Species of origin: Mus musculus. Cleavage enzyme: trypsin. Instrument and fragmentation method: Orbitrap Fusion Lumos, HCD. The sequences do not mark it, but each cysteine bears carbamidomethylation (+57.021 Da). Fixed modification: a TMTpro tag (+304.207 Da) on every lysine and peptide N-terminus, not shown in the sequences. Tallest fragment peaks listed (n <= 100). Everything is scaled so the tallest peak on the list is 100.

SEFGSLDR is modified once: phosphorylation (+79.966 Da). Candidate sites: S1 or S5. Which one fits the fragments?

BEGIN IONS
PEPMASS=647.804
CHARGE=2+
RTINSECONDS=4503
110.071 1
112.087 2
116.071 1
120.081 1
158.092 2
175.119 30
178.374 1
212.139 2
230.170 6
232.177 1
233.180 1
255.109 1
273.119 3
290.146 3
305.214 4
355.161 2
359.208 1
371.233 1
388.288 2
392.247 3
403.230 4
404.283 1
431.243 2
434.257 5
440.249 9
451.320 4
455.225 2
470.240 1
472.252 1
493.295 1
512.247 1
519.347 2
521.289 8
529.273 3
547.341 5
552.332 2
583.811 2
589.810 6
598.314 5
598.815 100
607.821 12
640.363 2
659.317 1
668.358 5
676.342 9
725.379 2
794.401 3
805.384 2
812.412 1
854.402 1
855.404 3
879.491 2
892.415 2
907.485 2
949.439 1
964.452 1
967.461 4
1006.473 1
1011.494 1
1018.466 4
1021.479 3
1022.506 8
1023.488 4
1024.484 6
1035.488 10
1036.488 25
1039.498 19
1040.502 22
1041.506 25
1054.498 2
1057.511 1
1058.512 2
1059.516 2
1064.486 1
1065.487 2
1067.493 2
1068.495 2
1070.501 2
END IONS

SEFGS[+79.9663]LDR, with S5 as the site. A fit to b1 at 392.247, b2 at 521.289 and b3 at 668.358 is obtained with S5 and not with S1.

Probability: 0.99
Assigned peaks: 175.119 y1, 290.146 y2, 403.230 y3, 392.247 b1, 521.289 b2, 668.358 b3, 725.379 b4, 158.092 y1-NH3, 273.119 y2-NH3, 472.252 y4-H3PO4, 529.273 y5-H3PO4, 676.342 y6-H3PO4, 805.384 y7-H3PO4, 794.401 b5-H3PO4, 907.485 b6-H3PO4, 1022.506 b7-H3PO4, 493.295 a2, 640.363 a3, 598.815 parent-H3PO4++, 112.087 imm(R-NH3), 120.081 imm(F), 305.214 cleaved tag